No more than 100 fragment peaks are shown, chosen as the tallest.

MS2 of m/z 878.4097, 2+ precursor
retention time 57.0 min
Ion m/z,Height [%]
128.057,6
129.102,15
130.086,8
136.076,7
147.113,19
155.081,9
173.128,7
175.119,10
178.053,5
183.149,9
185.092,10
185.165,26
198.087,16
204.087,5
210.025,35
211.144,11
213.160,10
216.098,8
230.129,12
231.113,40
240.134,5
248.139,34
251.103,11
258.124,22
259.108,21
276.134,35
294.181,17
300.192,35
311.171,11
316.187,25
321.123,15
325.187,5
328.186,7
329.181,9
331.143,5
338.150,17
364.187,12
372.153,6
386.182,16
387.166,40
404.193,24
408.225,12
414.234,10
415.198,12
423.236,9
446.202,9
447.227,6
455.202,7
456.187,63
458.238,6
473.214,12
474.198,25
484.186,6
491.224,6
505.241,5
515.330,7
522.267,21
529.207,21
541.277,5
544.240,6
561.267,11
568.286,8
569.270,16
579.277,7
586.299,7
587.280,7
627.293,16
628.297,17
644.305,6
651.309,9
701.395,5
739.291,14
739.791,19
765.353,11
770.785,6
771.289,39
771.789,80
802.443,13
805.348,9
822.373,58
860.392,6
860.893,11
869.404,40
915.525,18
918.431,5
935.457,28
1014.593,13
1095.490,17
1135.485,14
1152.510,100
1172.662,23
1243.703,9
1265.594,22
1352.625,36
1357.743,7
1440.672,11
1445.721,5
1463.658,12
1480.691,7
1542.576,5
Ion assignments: 147.113 (y1+), 294.181 (y2+), 408.225 (y3+), 522.267 (y4+), 651.309 (y5+), 765.353 (y6+), 822.373 (y7+), 935.457 (y8+), 1095.490 (y9+), 1152.510 (y10+), 1265.594 (y11+), 1352.625 (y12+), 1480.691 (y13+), 276.134 (b2+), 404.193 (b3+), 491.224 (b4+), 129.102 (y1-H2O+), 130.086 (y1-NH3+), 505.241 (y4-NH3+), 805.348 (y7-NH3+), 918.431 (y8-NH3+), 1135.485 (y10-NH3+), 1463.658 (y13-NH3+), 258.124 (b2-H2O+), 259.108 (b2-NH3+), 386.182 (b3-H2O+), 387.166 (b3-NH3+), 473.214 (b4-H2O+), 474.198 (b4-NH3+), 586.299 (b5-H2O+), 587.280 (b5-NH3+), 644.305 (b6-NH3+), 248.139 (a2+), 869.404 (prec-H2O++), 198.087 (int. QS-H2O), 216.098 (int. QS), 311.171 (int. QSL-H2O), 329.181 (int. QSL), 331.143 (int. LGC(+57.02))
Proposed peptide: QFQSLGC(+57.02)LGNENNFK
Reliability: high, 99%
Molecular formula: C75H114N22O25S
Mass error: +0.1 ppm
Bond coverage: 13 of 14
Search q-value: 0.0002
Protein's organism: Porites lobata
Measured neutral mass: 1754.805 Da

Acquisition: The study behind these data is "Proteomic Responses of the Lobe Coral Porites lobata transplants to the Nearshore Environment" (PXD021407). The sample was sourced from Porites lobata. Conditions of this sample: material: coral fragment; extract: host S9 post-mitochondrial protein fraction, tryptic digest. Protein cleavage by trypsin. Instrument: Q Exactive (fragmentation by HCD).